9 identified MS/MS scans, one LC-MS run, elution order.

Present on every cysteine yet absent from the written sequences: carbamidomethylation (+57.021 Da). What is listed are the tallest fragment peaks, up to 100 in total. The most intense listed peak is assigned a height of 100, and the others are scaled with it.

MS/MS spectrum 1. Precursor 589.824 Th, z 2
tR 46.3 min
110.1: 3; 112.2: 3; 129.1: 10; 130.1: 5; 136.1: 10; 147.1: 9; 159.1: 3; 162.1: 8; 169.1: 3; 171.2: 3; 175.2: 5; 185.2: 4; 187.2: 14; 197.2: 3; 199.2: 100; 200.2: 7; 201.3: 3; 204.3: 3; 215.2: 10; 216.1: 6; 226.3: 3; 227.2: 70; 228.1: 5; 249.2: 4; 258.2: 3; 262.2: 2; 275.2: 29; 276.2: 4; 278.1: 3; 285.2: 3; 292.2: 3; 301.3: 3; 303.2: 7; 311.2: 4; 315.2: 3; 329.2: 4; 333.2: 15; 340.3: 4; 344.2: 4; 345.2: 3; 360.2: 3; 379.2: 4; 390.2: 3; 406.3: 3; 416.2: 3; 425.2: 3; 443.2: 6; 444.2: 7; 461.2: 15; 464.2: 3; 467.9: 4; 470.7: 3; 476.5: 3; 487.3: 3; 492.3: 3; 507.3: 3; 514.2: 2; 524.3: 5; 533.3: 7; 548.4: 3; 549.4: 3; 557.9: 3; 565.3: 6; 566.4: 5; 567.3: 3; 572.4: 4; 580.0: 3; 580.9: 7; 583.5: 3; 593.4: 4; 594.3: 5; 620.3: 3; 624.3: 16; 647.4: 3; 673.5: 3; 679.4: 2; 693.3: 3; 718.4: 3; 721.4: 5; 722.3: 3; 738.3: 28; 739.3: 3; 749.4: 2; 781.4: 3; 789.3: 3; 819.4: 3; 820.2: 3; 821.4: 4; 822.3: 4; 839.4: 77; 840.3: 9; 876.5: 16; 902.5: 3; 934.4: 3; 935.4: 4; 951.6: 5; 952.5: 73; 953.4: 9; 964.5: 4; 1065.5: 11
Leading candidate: LLITNYQGEK (confidence 99%)
Matched intensity: 60%
Residues whose order the peaks leave open: none
Assignments:
a2	199.2
y7	839.4
y8	952.5
b2	227.2
y6	738.3
y5	624.3
y4	461.2
y3	333.2
y9	1065.5
immonium Y	136.1
y1-H2O	129.1
y8+i	953.4
y1	147.1
y7+i	840.3
y4-NH3	444.2
y4-H2O	443.2
y6-NH3	721.4
y7-H2O	821.4
b3	340.3
y2	276.2
y3-H2O	315.2
y6+i	739.3
b6	718.4
y6-NH3+i	722.3

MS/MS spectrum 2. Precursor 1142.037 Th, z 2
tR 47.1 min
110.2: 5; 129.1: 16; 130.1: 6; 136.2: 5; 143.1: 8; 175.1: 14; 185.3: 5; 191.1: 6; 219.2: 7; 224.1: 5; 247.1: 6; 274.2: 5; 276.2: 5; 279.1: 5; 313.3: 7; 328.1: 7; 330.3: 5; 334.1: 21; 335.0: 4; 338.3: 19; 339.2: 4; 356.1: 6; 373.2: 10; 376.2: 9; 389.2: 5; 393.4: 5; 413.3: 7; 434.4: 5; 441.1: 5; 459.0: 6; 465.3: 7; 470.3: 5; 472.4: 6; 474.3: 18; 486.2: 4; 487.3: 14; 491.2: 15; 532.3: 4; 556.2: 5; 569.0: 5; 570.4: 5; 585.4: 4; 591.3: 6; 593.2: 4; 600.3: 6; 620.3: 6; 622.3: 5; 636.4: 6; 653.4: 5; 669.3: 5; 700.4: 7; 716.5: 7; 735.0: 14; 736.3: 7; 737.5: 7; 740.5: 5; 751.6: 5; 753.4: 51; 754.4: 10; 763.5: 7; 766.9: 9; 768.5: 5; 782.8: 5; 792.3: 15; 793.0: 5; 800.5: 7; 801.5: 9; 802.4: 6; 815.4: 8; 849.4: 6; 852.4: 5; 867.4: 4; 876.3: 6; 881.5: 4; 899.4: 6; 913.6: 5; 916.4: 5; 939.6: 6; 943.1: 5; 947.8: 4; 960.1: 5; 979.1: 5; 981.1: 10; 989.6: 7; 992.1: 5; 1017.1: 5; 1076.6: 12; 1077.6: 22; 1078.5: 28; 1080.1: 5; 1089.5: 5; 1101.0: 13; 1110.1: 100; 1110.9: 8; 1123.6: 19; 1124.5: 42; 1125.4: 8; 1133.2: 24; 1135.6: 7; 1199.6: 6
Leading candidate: KLPM[Oxidation]VDDLRDESDHENPTR (confidence 99%)
Matched intensity: 21%
Residues whose order the peaks leave open: K1-M4, L8-D13, H14-E15
Assignments:
y6	753.4
parent-H2O^2	1133.2
y13^2	792.3
y4	487.3
y12^2	735.0
y1	175.1
y6+i	754.4
y3	373.2
b7	815.4
b6	700.4
immonium H	110.2
y4-NH3	470.3
b2-H2O	224.1
y2	276.2
b5	585.4
b4	486.2

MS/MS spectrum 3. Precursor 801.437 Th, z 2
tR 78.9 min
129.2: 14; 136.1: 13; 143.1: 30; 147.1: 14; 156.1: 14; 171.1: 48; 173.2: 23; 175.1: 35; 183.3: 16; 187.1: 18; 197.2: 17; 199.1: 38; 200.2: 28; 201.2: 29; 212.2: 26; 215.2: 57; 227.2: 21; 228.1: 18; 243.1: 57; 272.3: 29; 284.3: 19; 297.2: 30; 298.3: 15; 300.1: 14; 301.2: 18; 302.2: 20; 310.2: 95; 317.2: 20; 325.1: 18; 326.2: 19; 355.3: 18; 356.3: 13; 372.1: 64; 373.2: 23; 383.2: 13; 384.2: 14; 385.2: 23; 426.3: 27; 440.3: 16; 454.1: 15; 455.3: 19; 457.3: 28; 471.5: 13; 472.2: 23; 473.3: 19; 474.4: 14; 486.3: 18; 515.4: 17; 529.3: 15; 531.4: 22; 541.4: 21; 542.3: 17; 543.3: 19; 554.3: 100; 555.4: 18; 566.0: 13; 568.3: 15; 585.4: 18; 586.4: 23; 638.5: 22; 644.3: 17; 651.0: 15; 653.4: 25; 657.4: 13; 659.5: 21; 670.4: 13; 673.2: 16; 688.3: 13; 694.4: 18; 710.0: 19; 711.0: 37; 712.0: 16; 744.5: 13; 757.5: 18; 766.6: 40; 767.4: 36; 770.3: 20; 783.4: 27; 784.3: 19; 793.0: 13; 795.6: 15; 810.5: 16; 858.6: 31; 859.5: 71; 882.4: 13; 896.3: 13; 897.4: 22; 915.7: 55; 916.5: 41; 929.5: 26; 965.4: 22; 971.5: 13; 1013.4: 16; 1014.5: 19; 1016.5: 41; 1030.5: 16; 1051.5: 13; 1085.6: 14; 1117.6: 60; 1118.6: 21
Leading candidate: LEEITSGDLIVDGLK (confidence 99%)
Matched intensity: 21%
Residues whose order the peaks leave open: L1-E2, G7-D8, V11-D12, G13-L14
Assignments:
b3	372.1
y11	1117.6
a2	215.2
b2	243.1
y10	1016.5
a4	457.3
y9	929.5
b3+i	373.2
b5	586.4
y5	531.4
y11+i	1118.6
y3	317.2
y7	757.5
y6	644.3
b6	673.2
b5-H2O	568.3
y1	147.1

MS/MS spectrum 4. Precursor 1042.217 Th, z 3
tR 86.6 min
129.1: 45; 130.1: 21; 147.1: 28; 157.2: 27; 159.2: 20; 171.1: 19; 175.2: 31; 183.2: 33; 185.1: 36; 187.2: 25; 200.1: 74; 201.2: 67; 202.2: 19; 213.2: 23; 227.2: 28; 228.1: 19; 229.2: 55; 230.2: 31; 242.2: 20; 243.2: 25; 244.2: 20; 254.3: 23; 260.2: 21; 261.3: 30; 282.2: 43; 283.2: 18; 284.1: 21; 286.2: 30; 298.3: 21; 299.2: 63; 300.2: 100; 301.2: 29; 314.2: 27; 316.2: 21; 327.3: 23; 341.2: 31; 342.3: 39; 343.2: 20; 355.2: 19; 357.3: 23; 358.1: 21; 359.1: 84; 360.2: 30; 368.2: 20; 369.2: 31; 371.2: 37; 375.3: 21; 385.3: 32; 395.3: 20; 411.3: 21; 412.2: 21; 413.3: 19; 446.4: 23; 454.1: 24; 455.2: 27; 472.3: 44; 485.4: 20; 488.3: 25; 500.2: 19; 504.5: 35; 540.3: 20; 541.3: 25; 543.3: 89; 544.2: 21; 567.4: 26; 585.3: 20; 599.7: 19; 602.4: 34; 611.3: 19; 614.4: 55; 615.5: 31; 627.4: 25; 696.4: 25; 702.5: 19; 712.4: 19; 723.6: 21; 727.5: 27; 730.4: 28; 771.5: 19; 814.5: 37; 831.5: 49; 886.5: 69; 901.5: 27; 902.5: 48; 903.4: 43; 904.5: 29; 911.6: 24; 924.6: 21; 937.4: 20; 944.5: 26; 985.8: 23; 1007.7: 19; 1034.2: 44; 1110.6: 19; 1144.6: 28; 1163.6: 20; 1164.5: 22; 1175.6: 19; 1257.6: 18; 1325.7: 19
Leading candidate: EVALGENGIIEGAKPGTVLIDM[Oxidation]SSIAPLASR (confidence 90%)
Matched intensity: 18%
Residues whose order the peaks leave open: E1-V2, L4-I20, D21-M22, L28-S30
Assignments:
b3	300.2
y5	543.3
b2	229.2
y6	614.4
b3-H2O	282.2
y8	814.5
y1	175.2
y9	901.5
y7	727.5
y4	446.4
y3-NH3	316.2
y5+i	544.2
y11	1163.6

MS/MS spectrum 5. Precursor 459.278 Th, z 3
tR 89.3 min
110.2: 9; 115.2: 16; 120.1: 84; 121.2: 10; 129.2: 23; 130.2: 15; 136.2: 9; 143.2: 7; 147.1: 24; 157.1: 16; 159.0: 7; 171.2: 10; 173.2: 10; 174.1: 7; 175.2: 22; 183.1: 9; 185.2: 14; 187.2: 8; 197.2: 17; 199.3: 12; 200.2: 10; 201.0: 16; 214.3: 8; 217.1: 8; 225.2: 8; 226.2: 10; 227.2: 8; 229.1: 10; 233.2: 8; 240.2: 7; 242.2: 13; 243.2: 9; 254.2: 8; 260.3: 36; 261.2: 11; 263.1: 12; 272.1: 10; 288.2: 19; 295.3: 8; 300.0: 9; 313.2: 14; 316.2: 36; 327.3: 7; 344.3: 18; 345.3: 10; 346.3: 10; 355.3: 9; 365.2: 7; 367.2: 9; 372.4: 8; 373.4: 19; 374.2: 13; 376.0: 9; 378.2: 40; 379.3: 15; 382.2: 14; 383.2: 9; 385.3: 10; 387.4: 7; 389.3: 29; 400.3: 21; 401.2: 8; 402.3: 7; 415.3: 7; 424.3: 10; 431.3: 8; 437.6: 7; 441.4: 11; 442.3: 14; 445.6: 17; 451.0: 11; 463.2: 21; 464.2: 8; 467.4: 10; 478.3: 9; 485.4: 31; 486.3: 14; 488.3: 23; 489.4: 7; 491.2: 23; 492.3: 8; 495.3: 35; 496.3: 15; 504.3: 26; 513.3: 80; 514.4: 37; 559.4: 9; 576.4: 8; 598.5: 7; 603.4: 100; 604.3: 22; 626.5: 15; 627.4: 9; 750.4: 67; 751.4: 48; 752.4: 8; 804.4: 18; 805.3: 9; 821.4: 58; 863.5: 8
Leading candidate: KLASIIFDDILK (confidence 99%)
Matched intensity: 42%
Residues whose order the peaks leave open: K1-L2
Assignments:
y5	603.4
immonium F	120.1
b5	513.3
y6	750.4
b5+i	514.4
y2	260.3
b5-H2O	495.3
a5	485.4
y1	147.1
y4	488.3
y5+i	604.3
b4	400.3
y3	373.4
b3^2	157.1
b6	626.5
b3	313.2
b4-H2O	382.2
b2	242.2
y3-H2O	355.3
y6^2	376.0
b4+i	401.2
a2	214.3
y7	863.5
b7^2	387.4
y4+i	489.4

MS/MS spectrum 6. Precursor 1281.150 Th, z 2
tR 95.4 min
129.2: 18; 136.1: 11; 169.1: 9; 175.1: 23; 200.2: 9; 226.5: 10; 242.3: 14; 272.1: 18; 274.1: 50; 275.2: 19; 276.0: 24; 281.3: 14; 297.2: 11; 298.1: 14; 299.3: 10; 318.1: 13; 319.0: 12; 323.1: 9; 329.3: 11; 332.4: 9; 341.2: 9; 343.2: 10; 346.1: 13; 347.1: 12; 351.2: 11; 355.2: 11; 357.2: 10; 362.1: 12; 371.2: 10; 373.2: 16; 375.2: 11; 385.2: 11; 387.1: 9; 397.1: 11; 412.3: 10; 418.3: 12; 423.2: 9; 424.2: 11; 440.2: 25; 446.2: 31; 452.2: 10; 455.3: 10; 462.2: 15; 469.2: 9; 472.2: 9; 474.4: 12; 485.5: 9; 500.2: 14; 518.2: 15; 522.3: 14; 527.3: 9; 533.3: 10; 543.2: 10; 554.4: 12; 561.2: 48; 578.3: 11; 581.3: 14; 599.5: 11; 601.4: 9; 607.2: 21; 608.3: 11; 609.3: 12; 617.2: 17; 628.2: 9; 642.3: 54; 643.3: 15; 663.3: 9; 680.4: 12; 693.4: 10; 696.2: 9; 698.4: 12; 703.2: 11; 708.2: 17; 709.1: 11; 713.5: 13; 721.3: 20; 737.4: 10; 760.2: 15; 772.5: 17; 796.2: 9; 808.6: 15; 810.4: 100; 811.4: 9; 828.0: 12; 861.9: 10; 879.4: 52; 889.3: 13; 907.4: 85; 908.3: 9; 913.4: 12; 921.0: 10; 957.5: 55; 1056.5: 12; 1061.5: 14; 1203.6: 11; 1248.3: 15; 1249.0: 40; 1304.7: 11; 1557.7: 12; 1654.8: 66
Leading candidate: KAVFDCWPGPVTFVFPAPATTPR (confidence 99%)
Matched intensity: 46%
Residues whose order the peaks leave open: K1-A2, V3-F4, P8-G9, P10-V11, P18-A19
Assignments:
y8	810.4
b7	907.4
y16	1654.8
y9	957.5
y6	642.3
a7	879.4
b5	561.2
b4	446.2
y1	175.1
b6	721.3
y2	272.1
y3	373.2
y6+i	643.3
b9	1061.5
b7-H2O	889.3
y7	713.5
y16^2	828.0
y4	474.4
a4	418.3
y10	1056.5
y3-H2O	355.2
b6-H2O	703.2
y12	1304.7
y11	1203.6
a6 or y13-H2O^2	693.4
a5	533.3
y17^2	921.0
b5-H2O	543.2
y8+i	811.4
b2	200.2
b7+i	908.3

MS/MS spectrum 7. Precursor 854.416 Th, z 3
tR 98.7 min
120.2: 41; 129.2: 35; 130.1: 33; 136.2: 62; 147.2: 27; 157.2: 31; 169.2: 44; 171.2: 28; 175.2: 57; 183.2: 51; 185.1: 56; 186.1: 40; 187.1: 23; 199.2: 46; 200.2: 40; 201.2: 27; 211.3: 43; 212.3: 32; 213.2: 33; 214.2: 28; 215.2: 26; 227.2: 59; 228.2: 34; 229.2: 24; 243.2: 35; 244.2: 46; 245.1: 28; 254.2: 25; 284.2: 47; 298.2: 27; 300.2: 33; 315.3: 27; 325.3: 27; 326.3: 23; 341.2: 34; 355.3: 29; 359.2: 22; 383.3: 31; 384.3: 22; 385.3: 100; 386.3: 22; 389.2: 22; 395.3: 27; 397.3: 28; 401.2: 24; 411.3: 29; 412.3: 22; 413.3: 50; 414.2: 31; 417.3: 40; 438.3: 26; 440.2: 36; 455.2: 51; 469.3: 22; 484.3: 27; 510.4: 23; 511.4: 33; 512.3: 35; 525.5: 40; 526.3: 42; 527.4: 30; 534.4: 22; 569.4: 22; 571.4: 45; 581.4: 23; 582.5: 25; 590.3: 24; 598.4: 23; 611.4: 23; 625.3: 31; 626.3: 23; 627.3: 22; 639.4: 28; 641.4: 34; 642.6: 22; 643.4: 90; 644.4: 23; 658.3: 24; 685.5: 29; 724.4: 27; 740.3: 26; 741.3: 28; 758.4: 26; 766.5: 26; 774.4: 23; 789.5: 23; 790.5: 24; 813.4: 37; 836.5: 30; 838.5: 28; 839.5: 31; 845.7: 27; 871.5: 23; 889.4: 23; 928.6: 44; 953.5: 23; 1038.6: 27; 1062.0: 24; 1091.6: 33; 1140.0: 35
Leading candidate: ANLDLASVTPELDMYDQNWPIR (confidence 99%)
Matched intensity: 17%
Residues whose order the peaks leave open: A1-A6, S7-V8, T9-P10, E11-M14, P20-I21
Assignments:
y3	385.3
immonium Y	136.2
y1	175.2
y4	571.4
y7	928.6
y6	813.4
y8	1091.6
y1-H2O	157.2
y5	685.5
b8-H2O	766.5
y12^2	790.5
b6	598.4
y14^2	889.4
y3+i	386.3

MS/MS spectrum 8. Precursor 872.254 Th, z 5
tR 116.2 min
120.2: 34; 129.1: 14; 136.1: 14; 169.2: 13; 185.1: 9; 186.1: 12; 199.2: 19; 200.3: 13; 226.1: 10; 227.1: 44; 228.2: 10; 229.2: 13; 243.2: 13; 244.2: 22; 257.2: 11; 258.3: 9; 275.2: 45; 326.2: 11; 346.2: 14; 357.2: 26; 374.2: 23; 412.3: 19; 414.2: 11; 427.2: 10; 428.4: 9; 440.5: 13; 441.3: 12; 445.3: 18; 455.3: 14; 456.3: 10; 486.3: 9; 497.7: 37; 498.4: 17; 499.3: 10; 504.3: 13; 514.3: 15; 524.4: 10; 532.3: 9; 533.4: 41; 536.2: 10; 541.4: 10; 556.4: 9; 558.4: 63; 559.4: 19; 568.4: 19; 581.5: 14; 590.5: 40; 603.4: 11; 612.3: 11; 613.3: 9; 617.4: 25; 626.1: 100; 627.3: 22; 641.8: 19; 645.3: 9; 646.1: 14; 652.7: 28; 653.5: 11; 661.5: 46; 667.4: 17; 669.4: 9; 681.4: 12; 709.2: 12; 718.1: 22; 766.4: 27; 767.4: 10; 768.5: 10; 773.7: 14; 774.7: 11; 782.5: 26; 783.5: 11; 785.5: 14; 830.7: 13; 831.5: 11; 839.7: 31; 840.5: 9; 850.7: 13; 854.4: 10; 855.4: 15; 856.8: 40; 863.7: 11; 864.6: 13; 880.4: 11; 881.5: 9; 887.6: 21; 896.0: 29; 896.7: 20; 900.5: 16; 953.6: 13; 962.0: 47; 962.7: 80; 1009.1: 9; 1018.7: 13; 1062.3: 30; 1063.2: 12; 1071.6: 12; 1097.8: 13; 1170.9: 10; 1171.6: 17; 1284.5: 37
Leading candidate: HHQTYVNNANAALENLPEFASLPVEELITKLDQVPADKK (confidence 99%)
Matched intensity: 45%
Residues whose order the peaks leave open: H1-T4, P17-E18, S21-L22, P23-L31, Q33-V34, P35-K39
Assignments:
b11^2	626.1
y5	558.4
y17^2	962.0
b12^2	661.5
y2 or b2	275.2
b9^2	533.4
b10^2	590.5
y23^3	856.8
b8^2	497.7
y23^2	1284.5
immonium F	120.2
b15^2	839.7
y19^2	1062.3
b16^2	896.0
b6	766.4
b14^2	782.5
b13^2	718.1
y5+i	559.4
b5	667.4
y8	900.5
immonium Y	136.1
y7	785.5
b4	504.3
y20^2	1097.8
b7	880.4
b2-H2O or y2-H2O	257.2
y5-NH3	541.4
b6+i	767.4
b4-H2O	486.3
b18^2	1009.1

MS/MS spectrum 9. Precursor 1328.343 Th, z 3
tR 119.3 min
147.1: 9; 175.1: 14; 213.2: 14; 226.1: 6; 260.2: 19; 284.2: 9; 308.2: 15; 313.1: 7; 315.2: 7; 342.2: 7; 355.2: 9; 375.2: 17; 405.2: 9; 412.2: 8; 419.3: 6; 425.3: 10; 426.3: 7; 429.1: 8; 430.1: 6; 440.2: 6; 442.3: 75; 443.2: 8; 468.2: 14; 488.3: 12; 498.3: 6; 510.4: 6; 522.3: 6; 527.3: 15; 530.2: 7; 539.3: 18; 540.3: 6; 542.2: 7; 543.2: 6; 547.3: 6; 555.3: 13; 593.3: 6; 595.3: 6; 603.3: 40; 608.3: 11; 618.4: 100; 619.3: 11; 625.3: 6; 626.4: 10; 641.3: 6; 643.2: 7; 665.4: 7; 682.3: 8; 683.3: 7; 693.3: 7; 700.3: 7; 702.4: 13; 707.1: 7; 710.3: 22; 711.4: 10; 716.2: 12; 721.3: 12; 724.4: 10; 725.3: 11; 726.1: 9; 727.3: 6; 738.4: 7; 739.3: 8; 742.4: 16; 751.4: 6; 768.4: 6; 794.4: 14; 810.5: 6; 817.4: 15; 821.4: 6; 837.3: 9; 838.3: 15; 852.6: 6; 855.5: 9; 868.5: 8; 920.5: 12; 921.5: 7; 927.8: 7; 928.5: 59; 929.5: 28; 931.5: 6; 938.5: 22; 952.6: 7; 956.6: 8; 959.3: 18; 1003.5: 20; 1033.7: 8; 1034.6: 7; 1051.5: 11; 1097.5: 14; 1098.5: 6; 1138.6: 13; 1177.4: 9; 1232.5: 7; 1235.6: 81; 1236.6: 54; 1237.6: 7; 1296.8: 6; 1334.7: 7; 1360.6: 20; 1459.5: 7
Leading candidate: AAFEQYPQEIASIIVEPVAGNM[Oxidation]NCVPPLPEFLPGLR (confidence 90%)
Matched intensity: 42%
Residues whose order the peaks leave open: A1-E4, P7-I10, A11-E16, P17-C24, P27-L28, P29-E30, P33-L35
Assignments:
y11^2	618.4
y11	1235.6
y4	442.3
y8	928.5
y11+i	1236.6
y8+i	929.5
b6	710.3
y20^2	1097.5
y1	175.1
y5	555.3
y6	702.4
y10	1138.6
b6+i	711.4
y4-NH3	425.3
b10	1177.4
a6	682.3
y4+i	443.2
b6-NH3	693.3
b5-NH3	530.2
y12	1334.7
b5	547.3
b4	419.3

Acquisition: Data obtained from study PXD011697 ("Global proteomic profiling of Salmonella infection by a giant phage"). organism=Salmonella phage SPN3US. Recorded for this sample: material: cells; medium: M9CA medium with glucose. Digestion: trypsin. Source instrument: Orbitrap Fusion Lumos. Expect fragment mass errors of up to 0.5 m/z.